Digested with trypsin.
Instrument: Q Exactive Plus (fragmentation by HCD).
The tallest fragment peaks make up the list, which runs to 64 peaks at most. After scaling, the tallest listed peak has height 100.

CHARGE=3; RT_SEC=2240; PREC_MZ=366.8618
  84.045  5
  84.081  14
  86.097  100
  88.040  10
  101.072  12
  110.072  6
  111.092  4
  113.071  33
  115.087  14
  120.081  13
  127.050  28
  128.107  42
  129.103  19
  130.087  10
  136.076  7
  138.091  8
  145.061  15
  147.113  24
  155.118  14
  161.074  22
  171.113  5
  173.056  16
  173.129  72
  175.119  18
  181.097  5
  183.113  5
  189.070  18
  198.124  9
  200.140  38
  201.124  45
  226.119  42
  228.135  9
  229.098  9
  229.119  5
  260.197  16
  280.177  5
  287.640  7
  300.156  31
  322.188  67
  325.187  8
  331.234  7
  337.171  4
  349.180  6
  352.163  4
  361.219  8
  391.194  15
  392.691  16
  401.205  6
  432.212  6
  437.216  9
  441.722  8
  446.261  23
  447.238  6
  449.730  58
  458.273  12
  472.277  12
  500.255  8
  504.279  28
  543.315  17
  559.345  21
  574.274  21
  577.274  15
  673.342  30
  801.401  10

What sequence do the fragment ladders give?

The precursor ion (m/z 366.8618, charge 3+) has a neutral mass of 1097.564 Da.

y ladder as read from the C-terminus, with water plus a proton (19.018) as the base:
y1 175.119: +156.101 = R
y2 322.188: +147.069 = F
y3 437.216: +115.028 = D
y4 574.274: +137.058 = H
y5 673.342: +99.068 = V
y6 801.401: +128.059 = Q
Gap between the last y ion and the whole peptide (MH+): 297.17 = a stretch of undetermined residues

Result: <gap 297.17>QVHDFR, incomplete where a mass is shown.

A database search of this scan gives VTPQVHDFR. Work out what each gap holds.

297.17: VTP, 297.169 by calculation
Total: 1097.562 Da calculated, 1097.564 Da from the precursor.

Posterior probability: 0.99
Peaks accounted for: 173.129 a2+, 322.188 y2+, 449.730 y7++, 201.124 b2+, 300.156 y7+++, 673.342 y5+, 574.274 y4+, 175.119 y1+, 392.691 y6-NH3++, 577.274 int(PQVHD), 120.081 immonium F, 101.072 immonium Q, 88.040 immonium D, 801.401 y6+, 437.216 y3+, 325.187 int(PQV), 500.255 y8++, 287.640 y4++, 110.072 immonium H, 401.205 y6++, 183.113 b2-H2O+, 84.045 immonium Q-NH3, 337.171 y5++, 352.163 int(VHD)